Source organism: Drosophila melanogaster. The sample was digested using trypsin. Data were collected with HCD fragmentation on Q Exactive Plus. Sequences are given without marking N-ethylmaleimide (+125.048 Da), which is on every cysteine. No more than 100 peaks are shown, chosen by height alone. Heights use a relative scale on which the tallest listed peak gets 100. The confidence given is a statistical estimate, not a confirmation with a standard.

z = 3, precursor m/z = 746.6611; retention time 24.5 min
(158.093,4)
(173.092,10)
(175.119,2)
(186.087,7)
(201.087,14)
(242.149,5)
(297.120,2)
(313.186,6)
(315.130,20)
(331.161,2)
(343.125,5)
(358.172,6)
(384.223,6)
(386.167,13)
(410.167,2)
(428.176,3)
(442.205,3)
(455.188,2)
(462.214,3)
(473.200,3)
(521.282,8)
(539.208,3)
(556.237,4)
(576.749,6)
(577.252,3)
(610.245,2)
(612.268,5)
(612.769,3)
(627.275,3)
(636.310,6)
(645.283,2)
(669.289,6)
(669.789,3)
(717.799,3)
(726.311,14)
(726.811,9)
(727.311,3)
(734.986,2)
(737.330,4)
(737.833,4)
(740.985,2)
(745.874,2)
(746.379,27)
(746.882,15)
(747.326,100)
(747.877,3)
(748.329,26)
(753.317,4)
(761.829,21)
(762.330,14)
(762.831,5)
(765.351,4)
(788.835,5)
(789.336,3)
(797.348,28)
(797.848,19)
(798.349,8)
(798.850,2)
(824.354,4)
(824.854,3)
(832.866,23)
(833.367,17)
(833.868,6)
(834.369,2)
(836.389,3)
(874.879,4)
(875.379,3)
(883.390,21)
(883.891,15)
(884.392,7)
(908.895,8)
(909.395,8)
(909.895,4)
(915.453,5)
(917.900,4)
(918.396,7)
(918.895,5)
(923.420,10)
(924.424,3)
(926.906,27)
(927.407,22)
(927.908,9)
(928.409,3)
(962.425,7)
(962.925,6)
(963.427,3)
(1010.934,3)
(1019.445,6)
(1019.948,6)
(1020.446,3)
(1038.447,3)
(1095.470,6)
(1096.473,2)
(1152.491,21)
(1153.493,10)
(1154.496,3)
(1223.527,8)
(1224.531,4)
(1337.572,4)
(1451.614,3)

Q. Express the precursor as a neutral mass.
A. The calculation (m/z − 1.00728) × 3 returns 2236.961 Da.

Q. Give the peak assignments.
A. 158.093 internal NA-CO, 173.092 a2, 186.087 internal NA, 201.087 b2, 242.149 y2, 297.120 b3-H2O, 313.186 y3, 315.130 b3, 331.161 internal ASTA, 358.172 a4, 384.223 y4, 386.167 b4, 455.188 b5-H2O, 462.214 y9 2+, 473.200 b5, 521.282 y5, 556.237 b6-H2O, 576.749 y12 2+, 577.252 y12 2+ isotope, 612.268 y13 2+, 612.769 y13 2+ isotope, 627.275 b7-H2O, 636.310 y6, 645.283 b7, 669.289 y14 2+, 669.789 y14 2+ isotope, 717.799 y15-NH3 2+, 726.311 y15 2+, 726.811 y15 2+ isotope, 727.311 y15 2+ 2nd isotope, 740.985 prec-NH3 3+, 753.317 y16-NH3 2+, 761.829 y16 2+, 762.330 y16 2+ isotope, 762.831 y16 2+ 2nd isotope, 765.351 y7, 788.835 y17-NH3 2+, 789.336 y17-NH3 2+ isotope, 797.348 y17 2+, 797.848 y17 2+ isotope, 798.349 y17 2+ 2nd isotope, 798.850 y17 2+ 3rd isotope, 824.354 y18-NH3 2+, 824.854 y18-NH3 2+ isotope, 832.866 y18 2+, 833.367 y18 2+ isotope, 833.868 y18 2+ 2nd isotope, 834.369 y18 2+ 3rd isotope, 836.389 y8, 874.879 y19-NH3 2+, 875.379 y19-NH3 2+ isotope, 883.390 y19 2+, 883.891 y19 2+ isotope, 884.392 y19 2+ 2nd isotope, 917.900 y20-H2O 2+, 918.396 y20-NH3 2+, 918.895 y20-NH3 2+ isotope, 923.420 y9, 924.424 y9 isotope, 926.906 y20 2+, 927.407 y20 2+ isotope, 927.908 y20 2+ 2nd isotope, 928.409 y20 2+ 3rd isotope, 962.425 y21 2+, 962.925 y21 2+ isotope, 963.427 y21 2+ 2nd isotope, 1010.934 y22-NH3 2+, 1019.445 y22 2+, 1019.948 y22 2+ isotope, 1020.446 y22 2+ 2nd isotope, 1038.447 y10, 1095.470 y11, 1096.473 y11 isotope, 1152.491 y12, 1153.493 y12 isotope, 1154.496 y12 2nd isotope, 1223.527 y13, 1224.531 y13 isotope, 1337.572 y14, 1451.614 y15

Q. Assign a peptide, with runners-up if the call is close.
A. AENASTAAANNAGGDSAEDHAAGR(+10) - 99%

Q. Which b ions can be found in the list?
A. b2, b3, b4, b5 and b7.

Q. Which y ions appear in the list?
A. y2, y3, y4, y5, y6, y7, y8, y9, y10, y11, y12, y13, y14, y15, y16, y17, y18, y19, y20, y21 and y22.